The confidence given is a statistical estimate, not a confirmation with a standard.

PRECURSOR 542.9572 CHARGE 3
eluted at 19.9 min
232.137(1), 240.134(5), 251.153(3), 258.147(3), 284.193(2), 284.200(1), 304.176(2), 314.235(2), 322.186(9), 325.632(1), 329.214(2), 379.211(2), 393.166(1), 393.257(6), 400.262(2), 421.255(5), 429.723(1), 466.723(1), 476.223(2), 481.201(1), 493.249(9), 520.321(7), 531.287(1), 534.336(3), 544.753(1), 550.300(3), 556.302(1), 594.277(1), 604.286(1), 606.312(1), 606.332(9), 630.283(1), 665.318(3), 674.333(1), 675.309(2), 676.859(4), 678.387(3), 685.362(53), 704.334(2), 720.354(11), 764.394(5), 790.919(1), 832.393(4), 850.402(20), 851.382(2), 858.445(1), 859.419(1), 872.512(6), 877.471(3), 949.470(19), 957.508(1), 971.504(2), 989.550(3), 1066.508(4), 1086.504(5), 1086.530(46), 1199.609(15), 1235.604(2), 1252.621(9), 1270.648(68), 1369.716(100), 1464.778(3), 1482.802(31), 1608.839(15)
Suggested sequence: GSLVALHVEDLNFGR, secure
Calculated monoisotopic mass: 1625.8526 Da | Mass error: -1.7 ppm | Intensity explained: 77% | Source protein: Amino acid-binding ACT (Amuc_0873, B2UQH1) | Protein positions: 120-134 | Organism: Akkermansia muciniphila | Precursor neutral mass: 1625.850 Da
Interpreted peaks: y2+ = 232.137 | b3-H2O+ = 240.134 | b3+ = 258.147 | int(ALH) = 322.186 | y3+ = 379.211 | int(VALH) = 421.255 | y8-NH3++ = 466.723 | y4-NH3+ = 476.223 | int(HVED) = 481.201 | y4+ = 493.249 | y5+ = 606.332 | b7+ = 678.387 | y12++ = 685.362 | y6-NH3+ = 704.334 | y7-H2O+ = 832.393 | y7+ = 850.402 | y8+ = 949.470 | y9+ = 1086.530 | y10+ = 1199.609 | y11+ = 1270.648 | y12+ = 1369.716 | y13-H2O+ = 1464.778 | y13+ = 1482.802

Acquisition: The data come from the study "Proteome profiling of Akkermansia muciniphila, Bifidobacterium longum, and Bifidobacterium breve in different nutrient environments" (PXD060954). This one is from Akkermansia muciniphila ATCC BAA-835. Recorded for this sample: strain: ATCC BAA-835; treatment: monoculture; medium: BHI base medium; material: cell pellet; time: 24 h. Protease used: trypsin. Run on timsTOF Pro.